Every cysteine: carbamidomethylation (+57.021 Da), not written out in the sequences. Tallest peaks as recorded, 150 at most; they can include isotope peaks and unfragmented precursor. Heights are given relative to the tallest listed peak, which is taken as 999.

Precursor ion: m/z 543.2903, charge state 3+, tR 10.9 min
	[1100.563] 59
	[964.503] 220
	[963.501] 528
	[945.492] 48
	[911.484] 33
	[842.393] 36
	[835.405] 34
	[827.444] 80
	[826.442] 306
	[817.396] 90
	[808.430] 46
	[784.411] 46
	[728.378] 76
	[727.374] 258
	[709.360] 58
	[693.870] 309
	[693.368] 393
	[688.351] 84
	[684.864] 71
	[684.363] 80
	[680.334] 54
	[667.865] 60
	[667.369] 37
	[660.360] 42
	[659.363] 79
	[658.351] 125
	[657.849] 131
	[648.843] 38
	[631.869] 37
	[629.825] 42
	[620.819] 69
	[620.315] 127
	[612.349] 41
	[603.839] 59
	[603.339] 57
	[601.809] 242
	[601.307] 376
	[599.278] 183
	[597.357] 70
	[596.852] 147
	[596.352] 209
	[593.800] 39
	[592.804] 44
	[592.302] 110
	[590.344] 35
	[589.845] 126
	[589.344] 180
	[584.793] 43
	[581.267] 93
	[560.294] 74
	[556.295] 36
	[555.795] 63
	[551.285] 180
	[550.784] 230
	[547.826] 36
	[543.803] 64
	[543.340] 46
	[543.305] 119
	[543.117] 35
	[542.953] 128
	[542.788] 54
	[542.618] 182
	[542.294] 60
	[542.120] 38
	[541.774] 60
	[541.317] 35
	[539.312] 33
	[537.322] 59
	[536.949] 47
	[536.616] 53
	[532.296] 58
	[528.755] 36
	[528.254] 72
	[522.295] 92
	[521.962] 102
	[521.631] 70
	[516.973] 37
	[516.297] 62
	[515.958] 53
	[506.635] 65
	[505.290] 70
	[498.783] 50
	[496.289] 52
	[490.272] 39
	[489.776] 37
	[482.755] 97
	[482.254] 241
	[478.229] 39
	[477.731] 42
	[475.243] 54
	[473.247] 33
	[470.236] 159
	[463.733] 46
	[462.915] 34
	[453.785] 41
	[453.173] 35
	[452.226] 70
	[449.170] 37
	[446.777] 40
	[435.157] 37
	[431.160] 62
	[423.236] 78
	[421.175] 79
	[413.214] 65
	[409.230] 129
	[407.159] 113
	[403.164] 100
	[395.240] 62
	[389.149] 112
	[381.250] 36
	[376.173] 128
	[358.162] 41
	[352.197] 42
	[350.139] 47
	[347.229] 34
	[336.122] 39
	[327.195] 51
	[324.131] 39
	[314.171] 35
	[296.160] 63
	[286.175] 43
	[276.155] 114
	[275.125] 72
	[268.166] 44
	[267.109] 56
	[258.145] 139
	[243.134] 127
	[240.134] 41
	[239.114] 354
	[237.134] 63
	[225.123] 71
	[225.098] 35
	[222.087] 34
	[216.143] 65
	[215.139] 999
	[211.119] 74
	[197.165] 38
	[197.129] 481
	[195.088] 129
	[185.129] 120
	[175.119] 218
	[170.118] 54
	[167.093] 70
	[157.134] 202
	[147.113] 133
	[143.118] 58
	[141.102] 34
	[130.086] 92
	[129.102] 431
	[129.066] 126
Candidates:
1) EIAITHHVKEGHEK [99%]
Mods: none
Molecular formula: C71H114N22O22
Monoisotopic mass: 1626.8478 Da
Intensity explained: 58%
Protein match: Ribosomal protein S6 kinase alpha-3 (RPS6KA3, P51812)
Location: 49-62
Precursor neutral mass: 1626.849 Da
Order taken from the database: E1-I2
Peak annotations:
147.113  y_1
276.155  y_2
413.214  y_3
470.236  y_4
599.278  y_5
727.374  y_6
826.442  y_7
963.501  y_8
482.254  y_8++
1100.563  y_9
550.784  y_9++
601.307  y_10++
657.849  y_11++
693.368  y_12++
243.134  b_2
314.171  b_3
129.102  y_1-H2O
130.086  y_1-NH3
258.145  y_2-H2O
452.226  y_4-H2O
581.267  y_5-H2O
709.360  y_6-H2O
808.430  y_7-H2O
945.492  y_8-H2O
473.247  y_8-H2O++
592.302  y_10-H2O++
648.843  y_11-H2O++
684.363  y_12-H2O++
225.123  b_2-H2O
296.160  b_3-H2O
784.411  b_7-H2O
215.139  a_2
286.175  a_3
157.134  internal IA-CO
167.093  internal GH-CO
185.129  internal IA
195.088  internal GH
211.119  internal TH-CO
237.134  internal HV
239.114  internal TH
267.109  internal HE
275.125  internal HH
324.131  internal EGH
352.197  internal ITH
358.162  internal THH-H2O
376.173  internal THH
423.236  internal AITH
453.173  internal EGHE
475.243  internal THHV
216.143  a_2 isotope
482.755  y_8++ isotope
551.285  y_9++ isotope
592.804  y_10-H2O++ isotope
601.809  y_10++ isotope
658.351  y_11++ isotope
684.864  y_12-H2O++ isotope
693.870  y_12++ isotope
728.378  y_6 isotope
827.444  y_7 isotope
964.503  y_8 isotope

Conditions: The sample originates from Homo sapiens. Proteins were cut into peptides with trypsin. Dissociation method: HCD.